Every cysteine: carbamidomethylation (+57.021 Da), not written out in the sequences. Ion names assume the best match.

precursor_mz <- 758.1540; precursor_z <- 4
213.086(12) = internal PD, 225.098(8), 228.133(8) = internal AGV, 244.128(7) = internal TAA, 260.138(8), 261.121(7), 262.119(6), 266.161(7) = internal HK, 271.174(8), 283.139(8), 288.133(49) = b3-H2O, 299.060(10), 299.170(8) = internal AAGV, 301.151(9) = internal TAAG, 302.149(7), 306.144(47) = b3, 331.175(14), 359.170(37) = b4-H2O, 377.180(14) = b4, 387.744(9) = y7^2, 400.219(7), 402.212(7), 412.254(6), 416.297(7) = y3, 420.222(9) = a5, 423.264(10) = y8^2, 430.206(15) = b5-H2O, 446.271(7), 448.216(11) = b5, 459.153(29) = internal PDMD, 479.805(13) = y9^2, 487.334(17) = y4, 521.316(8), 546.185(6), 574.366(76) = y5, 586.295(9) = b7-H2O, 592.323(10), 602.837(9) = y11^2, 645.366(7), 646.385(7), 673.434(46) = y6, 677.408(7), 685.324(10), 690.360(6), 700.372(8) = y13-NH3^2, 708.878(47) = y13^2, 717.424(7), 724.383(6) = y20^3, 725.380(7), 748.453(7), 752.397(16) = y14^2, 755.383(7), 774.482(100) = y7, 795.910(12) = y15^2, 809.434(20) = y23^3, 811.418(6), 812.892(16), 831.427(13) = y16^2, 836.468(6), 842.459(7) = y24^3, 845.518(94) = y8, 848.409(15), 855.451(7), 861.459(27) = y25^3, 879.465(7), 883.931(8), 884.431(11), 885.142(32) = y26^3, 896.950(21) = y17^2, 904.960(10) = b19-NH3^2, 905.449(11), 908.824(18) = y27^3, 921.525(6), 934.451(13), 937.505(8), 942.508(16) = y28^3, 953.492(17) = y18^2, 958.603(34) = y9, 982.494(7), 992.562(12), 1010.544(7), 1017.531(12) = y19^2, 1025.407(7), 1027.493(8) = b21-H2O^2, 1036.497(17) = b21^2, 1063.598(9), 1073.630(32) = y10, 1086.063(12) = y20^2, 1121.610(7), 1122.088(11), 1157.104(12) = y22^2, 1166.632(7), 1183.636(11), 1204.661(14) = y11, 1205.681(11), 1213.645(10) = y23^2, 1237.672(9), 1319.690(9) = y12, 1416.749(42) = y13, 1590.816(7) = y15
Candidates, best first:
1. GFTAAGVLAAHKIMASSPDMDLATVSALRK, very high
Elemental formula: C132H221N37O40S2
Calculated monoisotopic mass: 3028.5838 Da
Error: +1.0 ppm
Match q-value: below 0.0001
Protein match: Pyrroline-5-carboxylate reductase 1, mitochondrial (PYCR1, P32322)
Organism: Homo sapiens
Precursor neutral mass: 3028.587 Da

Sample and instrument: Species listed for the study: Homo sapiens and Mus musculus. Cleaved with trypsin. Measurements were performed with Q Exactive as the instrument.